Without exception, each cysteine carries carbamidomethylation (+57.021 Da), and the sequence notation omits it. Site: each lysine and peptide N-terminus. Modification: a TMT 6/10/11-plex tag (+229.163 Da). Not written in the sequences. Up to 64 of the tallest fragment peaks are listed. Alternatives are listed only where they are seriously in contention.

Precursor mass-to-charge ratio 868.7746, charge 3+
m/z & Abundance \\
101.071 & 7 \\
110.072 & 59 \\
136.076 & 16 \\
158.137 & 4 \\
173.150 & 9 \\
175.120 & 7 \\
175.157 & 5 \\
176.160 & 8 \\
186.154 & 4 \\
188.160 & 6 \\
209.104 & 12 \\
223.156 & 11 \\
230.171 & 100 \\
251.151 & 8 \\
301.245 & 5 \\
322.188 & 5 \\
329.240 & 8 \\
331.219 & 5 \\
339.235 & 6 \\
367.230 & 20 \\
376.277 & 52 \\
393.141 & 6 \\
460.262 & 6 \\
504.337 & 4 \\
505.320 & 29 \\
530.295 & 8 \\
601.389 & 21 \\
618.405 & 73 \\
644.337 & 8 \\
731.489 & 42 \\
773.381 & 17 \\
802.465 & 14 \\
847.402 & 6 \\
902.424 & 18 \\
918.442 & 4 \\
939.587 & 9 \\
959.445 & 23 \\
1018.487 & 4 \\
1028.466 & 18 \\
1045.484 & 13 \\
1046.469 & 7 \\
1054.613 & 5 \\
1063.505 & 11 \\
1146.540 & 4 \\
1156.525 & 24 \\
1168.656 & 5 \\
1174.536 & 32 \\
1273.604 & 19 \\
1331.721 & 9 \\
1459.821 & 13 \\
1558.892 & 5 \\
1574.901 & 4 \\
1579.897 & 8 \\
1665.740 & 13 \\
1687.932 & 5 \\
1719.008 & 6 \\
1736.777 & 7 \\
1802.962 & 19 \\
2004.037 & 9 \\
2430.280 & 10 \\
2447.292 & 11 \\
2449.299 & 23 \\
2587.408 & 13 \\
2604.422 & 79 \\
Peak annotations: 376.277 -> y1 +K, 505.320 -> y2 +E, 618.405 -> y3 +L, 731.489 -> y4 +I, 939.587 -> y6 +AH, 1054.613 -> y7 +D, 1168.656 -> y8 +N, 1331.721 -> y9 +Y, 367.230 -> b1 +H, 530.295 -> b2 +Y, 644.337 -> b3 +N, 773.381 -> b4 +E, 902.424 -> b5 +E, 959.445 -> b6 +G, 1046.469 -> b7 +S, 1174.536 -> b8 +Q, 1273.604 -> b9 +V, 1665.740 -> b12 +YND, 1736.777 -> b13 +A, 1028.466 -> b7-H2O, 1156.525 -> b8-H2O, 339.235 -> a1, 1018.487 -> a7, 1146.540 -> a8, 209.104 -> int(AH), 223.156 -> int(HI-CO), 251.151 -> int(HI), 322.188 -> int(AHI), 393.141 -> int(YND), 101.071 -> Q immonium, 110.072 -> H immonium, 136.076 -> Y immonium, 230.171 -> cleaved tag
Assignment: HYNEEGSQVYNDAHILEK
Est. probability: 99%
Other contenders: -
PTMs: only the fixed ones
Precursor error: -0.1 ppm
Share of listed intensity explained: 66%
Bond coverage: 17 of 17
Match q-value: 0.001
Species: Homo sapiens
Neutral mass: 2603.302 Da

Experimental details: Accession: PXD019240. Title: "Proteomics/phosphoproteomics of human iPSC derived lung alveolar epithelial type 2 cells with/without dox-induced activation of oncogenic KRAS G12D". Taxonomy: Homo sapiens. Recorded for this sample: strain: iPSC line with NKX2-1 GFP and SFTPC tdTomato reporters; material: iPSC-derived alveolar epithelial type 2 cells; genotype: doxycycline-inducible KRAS G12D in AAVS1; extract: whole proteome; tmt mix: doxycycline vs vehicle. The digesting enzyme was trypsin. Instrument for these spectra: Q Exactive HF-X. Fragment m/z values are singly charged equivalents where a charge could be assigned, and as recorded otherwise.